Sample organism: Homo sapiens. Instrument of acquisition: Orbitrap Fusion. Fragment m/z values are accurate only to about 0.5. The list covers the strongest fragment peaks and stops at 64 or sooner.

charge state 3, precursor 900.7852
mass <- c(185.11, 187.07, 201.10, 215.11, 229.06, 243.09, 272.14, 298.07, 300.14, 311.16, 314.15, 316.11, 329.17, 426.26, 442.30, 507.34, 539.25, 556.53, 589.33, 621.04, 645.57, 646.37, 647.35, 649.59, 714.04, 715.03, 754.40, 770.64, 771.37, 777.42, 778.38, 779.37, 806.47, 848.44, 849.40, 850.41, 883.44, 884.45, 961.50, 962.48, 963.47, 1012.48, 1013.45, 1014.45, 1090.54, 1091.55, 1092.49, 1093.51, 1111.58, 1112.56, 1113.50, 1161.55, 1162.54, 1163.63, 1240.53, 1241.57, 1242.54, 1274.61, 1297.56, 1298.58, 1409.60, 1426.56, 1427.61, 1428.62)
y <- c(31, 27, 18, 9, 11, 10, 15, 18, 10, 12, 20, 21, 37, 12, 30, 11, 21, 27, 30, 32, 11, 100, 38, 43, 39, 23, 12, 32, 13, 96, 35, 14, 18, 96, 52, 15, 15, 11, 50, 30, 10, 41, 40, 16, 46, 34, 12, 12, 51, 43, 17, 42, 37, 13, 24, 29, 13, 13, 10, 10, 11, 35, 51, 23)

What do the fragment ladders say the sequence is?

Precursor m/z = 900.7852, charge = 3+, neutral mass = 2699.334 Da.

The y ions, taken from the C-terminus, build up from water plus a proton (19.018):
y? 185.11: +166.09 = residues not identified by this step
y? 272.14: +87.03 = S
y? 329.17: +57.03 = G
y? 442.30: +113.13 = L/I
y? 589.33: +147.03 = F
y? 646.37: +57.04 = G
y? 777.42: +131.05 = M
y? 848.44: +71.02 = A
y? 961.50: +113.06 = L/I
y? 1090.54: +129.04 = E
y? 1161.55: +71.01 = A
y? 1274.61: +113.06 = L/I
Last y ion to whole peptide (MH+): 1425.73 = residues not identified by this step

b ions read from the N-terminal end; the starting point is a proton (1.007):
b? 426.26: +425.25 = residues not identified by this step
b? 539.25: +112.99 = L/I
b? 754.40: +215.15 = a gap consistent with K/Q + S, or N + T
b? 883.44: +129.04 = E
b? 1012.48: +129.04 = E
b? 1111.58: +99.10 = V
b? 1240.53: +128.95 = E
b? 1297.56: +57.03 = G
b? 1426.56: +129.00 = E

The steps fix (425.25 Da)L(215.15 Da)EEVEGELAELAMGFLGS(166.09 Da), where a mass stands for residues that they leave open. L stands for leucine or isoleucine, which have the same mass.

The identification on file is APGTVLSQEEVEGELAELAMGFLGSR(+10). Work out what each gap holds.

Gap 425.25 -> APGTV (425.227)
Gap 215.15 -> SQ (215.091)
Gap 166.09 -> R(+10) (166.109)
Total: 2699.335 Da calculated, 2699.334 Da from the precursor.

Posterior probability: 98%
Identified fragments: 646.37 y6; 777.42 y7; 848.44 y8; 849.40 y8 isotope; 1111.58 b11; 961.50 y9; 1090.54 y10; 1112.56 b11 isotope; 649.59 b13++; 1161.55 y11; 1012.48 b10; 714.04 b14++; 647.35 y6 isotope; 329.17 y3; 1162.54 y11 isotope; 778.38 y7 isotope; 1426.56 b14; 1091.55 y10 isotope; 770.64 b15++; 185.11 y1; 589.33 y5; 442.30 y4; 556.53 b11++; 1240.53 b12; 539.25 b6; 272.14 y2; 883.44 b9; 1274.61 y12; 1093.51 b11-H2O; 426.26 b5; 311.16 y3-H2O; 754.40 b8; 1409.60 b14-NH3; 884.45 b9 isotope; 1297.56 b13; 1298.58 b13 isotope